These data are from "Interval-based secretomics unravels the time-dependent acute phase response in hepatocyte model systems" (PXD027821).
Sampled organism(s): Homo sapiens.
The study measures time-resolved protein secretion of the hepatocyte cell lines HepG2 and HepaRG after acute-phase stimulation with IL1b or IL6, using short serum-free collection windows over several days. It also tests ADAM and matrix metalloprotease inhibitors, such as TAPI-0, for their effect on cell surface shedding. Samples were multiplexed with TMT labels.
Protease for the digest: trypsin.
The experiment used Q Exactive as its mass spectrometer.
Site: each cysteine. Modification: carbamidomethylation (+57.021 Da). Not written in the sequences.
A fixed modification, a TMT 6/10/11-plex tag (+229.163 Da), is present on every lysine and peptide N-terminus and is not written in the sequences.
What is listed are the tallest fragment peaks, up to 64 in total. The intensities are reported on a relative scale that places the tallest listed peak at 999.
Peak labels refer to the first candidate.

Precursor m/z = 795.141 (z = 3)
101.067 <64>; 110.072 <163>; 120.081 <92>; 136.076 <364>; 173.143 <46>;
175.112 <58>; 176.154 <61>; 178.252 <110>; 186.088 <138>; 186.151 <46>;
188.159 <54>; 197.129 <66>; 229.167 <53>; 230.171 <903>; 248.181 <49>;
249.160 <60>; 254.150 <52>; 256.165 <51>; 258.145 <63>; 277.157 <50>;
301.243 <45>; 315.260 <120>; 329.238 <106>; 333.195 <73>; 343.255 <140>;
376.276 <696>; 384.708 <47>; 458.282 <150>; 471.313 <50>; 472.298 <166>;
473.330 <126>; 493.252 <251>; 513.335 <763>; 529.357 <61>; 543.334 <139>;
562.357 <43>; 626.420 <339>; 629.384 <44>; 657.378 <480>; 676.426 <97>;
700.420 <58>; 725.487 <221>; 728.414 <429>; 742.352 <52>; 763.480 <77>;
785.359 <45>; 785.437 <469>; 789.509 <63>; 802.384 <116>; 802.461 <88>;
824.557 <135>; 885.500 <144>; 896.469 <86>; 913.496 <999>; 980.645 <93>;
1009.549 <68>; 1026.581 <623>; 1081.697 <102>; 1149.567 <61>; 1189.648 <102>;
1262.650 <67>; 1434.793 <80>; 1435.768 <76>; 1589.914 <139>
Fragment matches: 376.276: y(1), 513.335: y(2), 626.420: y(3), 725.487: y(4), 824.557: y(5), 980.645: y(7), 1081.697: y(8), 343.255: b(1), 472.298: b(2), 543.334: b(3), 657.378: b(4), 728.414: b(5), 785.437: b(6), 913.496: b(7), 1026.581: b(8), 1189.648: b(9), 896.469: b(7)-NH3, 1009.549: b(8)-NH3, 315.260: a(1), 629.384: a(4), 700.420: a(5), 885.500: a(7), 186.088: AN internal, 249.160: LY-CO internal, 256.165: GVV internal, 258.145: TGV internal, 277.157: LY internal, 110.072: H immonium, 136.076: Y immonium, 230.171: whole tag
Likeliest peptide: IEANAGQLYLTGVVVLHK
Est. probability: 0.99
Modified residues: only the fixed ones
Formula: C104[13C]8H185N25[15N]2O29
Explained intensity: 76%
Bond coverage: 16 of 17
Protein's organism: Homo sapiens
Order taken from the database: G12-V13